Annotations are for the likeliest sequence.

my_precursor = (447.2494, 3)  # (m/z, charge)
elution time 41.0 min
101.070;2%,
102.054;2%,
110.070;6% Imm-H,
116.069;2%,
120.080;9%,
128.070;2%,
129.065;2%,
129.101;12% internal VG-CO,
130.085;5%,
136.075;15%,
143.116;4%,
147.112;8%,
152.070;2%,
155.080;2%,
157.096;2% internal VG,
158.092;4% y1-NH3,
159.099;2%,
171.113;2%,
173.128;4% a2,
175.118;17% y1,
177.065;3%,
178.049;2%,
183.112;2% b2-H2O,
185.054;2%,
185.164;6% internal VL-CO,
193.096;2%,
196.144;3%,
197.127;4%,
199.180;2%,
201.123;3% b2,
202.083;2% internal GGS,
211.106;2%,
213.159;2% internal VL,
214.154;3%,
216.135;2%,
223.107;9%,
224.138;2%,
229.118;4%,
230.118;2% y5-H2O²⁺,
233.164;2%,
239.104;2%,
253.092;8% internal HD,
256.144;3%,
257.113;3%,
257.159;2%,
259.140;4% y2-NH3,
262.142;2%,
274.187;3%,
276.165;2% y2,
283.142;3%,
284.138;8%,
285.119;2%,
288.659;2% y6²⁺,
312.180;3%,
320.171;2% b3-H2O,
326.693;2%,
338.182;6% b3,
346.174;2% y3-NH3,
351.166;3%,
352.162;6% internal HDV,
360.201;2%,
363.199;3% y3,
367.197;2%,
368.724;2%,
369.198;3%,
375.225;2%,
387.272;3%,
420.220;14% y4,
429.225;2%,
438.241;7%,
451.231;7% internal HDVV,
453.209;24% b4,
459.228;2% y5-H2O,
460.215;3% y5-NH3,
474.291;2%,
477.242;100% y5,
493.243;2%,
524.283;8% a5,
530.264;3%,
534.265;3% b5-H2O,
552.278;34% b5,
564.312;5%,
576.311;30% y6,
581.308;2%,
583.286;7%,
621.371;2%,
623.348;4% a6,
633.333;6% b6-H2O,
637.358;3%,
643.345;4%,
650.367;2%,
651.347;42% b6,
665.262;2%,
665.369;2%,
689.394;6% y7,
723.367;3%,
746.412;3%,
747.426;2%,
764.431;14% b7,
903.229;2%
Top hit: SIHDVVLVGGSTR 99%
Mods: none
Elemental formula: C57H98N18O19
Intensity explained: 66%
Cleavages seen: 11 of 12

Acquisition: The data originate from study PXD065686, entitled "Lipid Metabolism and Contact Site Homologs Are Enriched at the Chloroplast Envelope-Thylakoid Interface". Biological source: Lathyrus oleraceus. Experimental condition: material: chloroplast membrane fraction; extract: sucrose gradient membrane fraction, in-gel tryptic digest. Proteolysis was carried out with trypsin. Acquisition was done on Orbitrap Eclipse.